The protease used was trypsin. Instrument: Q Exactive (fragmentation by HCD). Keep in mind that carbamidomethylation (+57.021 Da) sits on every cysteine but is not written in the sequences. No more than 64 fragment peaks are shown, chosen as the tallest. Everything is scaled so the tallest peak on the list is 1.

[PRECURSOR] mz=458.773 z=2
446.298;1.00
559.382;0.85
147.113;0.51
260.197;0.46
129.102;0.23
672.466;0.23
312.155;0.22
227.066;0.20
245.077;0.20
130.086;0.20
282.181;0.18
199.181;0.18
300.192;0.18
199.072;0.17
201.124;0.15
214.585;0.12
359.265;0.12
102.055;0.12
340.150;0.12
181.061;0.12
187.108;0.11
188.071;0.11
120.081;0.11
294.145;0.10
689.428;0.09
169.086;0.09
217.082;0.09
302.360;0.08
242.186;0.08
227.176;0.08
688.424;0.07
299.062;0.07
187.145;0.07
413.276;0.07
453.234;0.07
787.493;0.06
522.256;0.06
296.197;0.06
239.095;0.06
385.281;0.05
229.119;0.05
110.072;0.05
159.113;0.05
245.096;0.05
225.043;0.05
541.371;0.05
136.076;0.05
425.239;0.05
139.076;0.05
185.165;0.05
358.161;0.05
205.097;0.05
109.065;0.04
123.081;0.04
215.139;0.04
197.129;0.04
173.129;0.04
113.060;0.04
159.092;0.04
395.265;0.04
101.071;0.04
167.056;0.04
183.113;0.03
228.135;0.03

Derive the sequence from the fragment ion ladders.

A precursor at m/z 458.773 with charge 2+ means a neutral mass of 915.531 Da.

Take water plus a proton (19.018) as the start and read the y series from the C-terminus:
y1 147.113: +128.095 = K
y2 260.197: +113.084 = L/I
y3 359.265: +99.068 = V
y4 446.298: +87.033 = S
y5 559.382: +113.084 = L/I
y6 672.466: +113.084 = L/I
y7 787.493: +115.027 = D
Subtract the last y ion from the whole peptide (MH+): 129.05 = E

The b series goes from the N-terminus, and its starting value is a proton (1.007):
b2 245.077: +244.070 = a gap consistent with D + E, or M(+15.99) + P
b3 358.161: +113.084 = L/I

Match = EDILSVIK, mass (calc.) = 915.528 Da. Telling L from I takes more than these masses.

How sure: 0.99
Interpreted peaks: 446.298 -> y4, 559.382 -> y5, 147.113 -> y1, 260.197 -> y2, 129.102 -> y1-H2O, 672.466 -> y6, 227.066 -> b2-H2O, 245.077 -> b2, 130.086 -> y1-NH3, 282.181 -> int. LSV-H2O, 199.181 -> int. IL-CO, 300.192 -> int. LSV, 201.124 -> int. LS, 359.265 -> y3, 102.055 -> a1, 340.150 -> b3-H2O, 187.108 -> int. SV, 217.082 -> a2, 242.186 -> y2-H2O, 227.176 -> int. IL, 413.276 -> int. ILSV, 453.234 -> b4-H2O, 787.493 -> y7, 229.119 -> int. DI, 159.113 -> int. SV-CO, 541.371 -> y5-H2O, 358.161 -> b3, 215.139 -> y4-NH3++, 173.129 -> int. LS-CO, 183.113 -> int. LS-H2O